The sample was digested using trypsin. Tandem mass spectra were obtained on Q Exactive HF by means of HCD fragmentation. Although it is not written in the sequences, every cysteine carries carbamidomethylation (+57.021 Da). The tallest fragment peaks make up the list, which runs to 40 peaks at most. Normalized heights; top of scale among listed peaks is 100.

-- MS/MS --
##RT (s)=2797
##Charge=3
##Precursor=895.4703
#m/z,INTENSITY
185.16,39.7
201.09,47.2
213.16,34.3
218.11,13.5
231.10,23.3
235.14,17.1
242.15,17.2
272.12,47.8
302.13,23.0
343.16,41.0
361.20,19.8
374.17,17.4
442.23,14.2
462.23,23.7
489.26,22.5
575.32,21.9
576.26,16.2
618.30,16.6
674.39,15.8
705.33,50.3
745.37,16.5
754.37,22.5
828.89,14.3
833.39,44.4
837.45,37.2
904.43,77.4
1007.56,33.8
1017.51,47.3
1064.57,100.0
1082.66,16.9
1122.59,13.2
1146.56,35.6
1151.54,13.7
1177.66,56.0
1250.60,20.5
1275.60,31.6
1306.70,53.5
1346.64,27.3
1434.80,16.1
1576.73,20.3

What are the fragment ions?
{"b2": 201.09, "int TE": 231.10, "int AAV": 242.15, "b3": 272.12, "b4": 343.16, "b5": 442.23, "y4": 462.23, "y5": 575.32, "b14-H2O^2+": 745.37, "b14^2+": 754.37, "y7": 837.45, "y9": 1007.56, "y10": 1064.57, "b11": 1151.54, "y11": 1177.66, "b12": 1250.60, "y12": 1306.70, "y13": 1434.80}

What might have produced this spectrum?
AEAAVKAEHDEVKELGGLYVLGTER
Assignment confidence: near certain, 99%
Alternatives: -
Looks chimeric with: LVTEAEELAQSEQWR (2+, m/z 894.94): b2 213.16, y2 361.20, y3 489.26, y4 618.30, y5 705.33, y6 833.39, y7 904.43, y8 1017.51, y9 1146.56, y10 1275.60, y11 1346.64, y13 1576.73